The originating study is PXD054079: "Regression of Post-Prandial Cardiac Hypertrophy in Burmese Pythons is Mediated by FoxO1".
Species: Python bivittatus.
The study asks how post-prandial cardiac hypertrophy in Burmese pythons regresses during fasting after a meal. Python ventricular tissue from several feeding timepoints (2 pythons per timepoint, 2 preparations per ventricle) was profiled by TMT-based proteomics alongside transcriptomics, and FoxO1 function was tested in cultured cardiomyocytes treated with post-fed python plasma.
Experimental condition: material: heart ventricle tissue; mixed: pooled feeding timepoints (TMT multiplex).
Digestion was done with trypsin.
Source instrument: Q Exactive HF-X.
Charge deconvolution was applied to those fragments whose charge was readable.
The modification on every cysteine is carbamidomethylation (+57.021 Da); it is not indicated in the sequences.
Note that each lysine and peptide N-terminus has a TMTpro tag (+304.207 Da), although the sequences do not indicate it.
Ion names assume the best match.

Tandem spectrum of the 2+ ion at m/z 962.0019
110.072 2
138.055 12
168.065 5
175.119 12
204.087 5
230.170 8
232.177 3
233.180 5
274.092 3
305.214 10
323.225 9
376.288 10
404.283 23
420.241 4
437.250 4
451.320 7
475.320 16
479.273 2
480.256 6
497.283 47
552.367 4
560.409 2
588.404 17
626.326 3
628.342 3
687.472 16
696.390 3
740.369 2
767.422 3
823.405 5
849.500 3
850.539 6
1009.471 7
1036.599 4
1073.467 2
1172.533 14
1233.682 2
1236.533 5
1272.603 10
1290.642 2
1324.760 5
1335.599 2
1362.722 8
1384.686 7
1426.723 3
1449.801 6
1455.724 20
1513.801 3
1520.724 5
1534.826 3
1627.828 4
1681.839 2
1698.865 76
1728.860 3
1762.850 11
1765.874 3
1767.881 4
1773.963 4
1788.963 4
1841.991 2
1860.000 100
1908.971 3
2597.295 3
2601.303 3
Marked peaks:
497.283 → y5
404.283 → b1
1455.724 → y14-64
588.404 → b3
475.320 → b2
687.472 → b4
1172.533 → y11-64
175.119 → y1
305.214 → intact tag
376.288 → a1
1362.722 → b10-64
1384.686 → y13-64
1009.471 → y10-64
480.256 → y5-17
850.539 → b5
823.405 → y8-64
1236.533 → y11
1036.599 → b7
626.326 → y6
1426.723 → b10
740.369 → y7
1073.467 → y10
560.409 → a3
1335.599 → y12
1233.682 → b9-64
Best hit: VALVYGQ[Deamidated]M[Oxidation]NEPPGAR (98%)
Modifications: deamidation on Q7 and oxidation on M8
Chemical formula: C78[13C]7H136N20[15N]2O26S
Theoretical neutral mass: 1921.9892 Da
Matched intensity: 42%
Bond coverage: 10 of 14
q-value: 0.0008
Protein match: ATP synthase subunit beta (ATP5F1B, A0A9F2N623)
Residues: 267-281
Taxon: Python bivittatus
Precursor neutral mass: 1921.989 Da
Residues the ladder does not order: G6-Q7, P11-A14